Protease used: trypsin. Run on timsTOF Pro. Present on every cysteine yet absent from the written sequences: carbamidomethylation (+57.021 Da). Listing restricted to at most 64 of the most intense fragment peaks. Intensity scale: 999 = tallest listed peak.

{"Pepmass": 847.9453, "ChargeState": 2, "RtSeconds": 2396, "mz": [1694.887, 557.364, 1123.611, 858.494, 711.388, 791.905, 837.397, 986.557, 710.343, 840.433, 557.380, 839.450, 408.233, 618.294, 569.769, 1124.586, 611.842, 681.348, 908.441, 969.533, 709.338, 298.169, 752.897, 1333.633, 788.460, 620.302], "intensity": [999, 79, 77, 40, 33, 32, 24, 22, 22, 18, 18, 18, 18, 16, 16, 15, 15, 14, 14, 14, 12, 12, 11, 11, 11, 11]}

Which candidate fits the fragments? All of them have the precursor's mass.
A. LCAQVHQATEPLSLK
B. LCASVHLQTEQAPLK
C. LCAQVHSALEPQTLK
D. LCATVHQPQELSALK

Candidate A.

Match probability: 0.99
Annotation:
| m/z | ion |
|---|---|
| 557.364 | y5 |
| 858.494 | y8 |
| 986.557 | y9 |
| 1123.611 | y10 |
| 611.842 | y11++ |
| 711.388 | y13++ |
| 709.338 | b6 |
| 837.397 | b7 |
| 908.441 | b8 |
| 569.769 | b10++ |
| 618.294 | b11++ |
| 969.533 | y9-NH3 |
| 681.348 | a6 |
| 1694.887 | parent |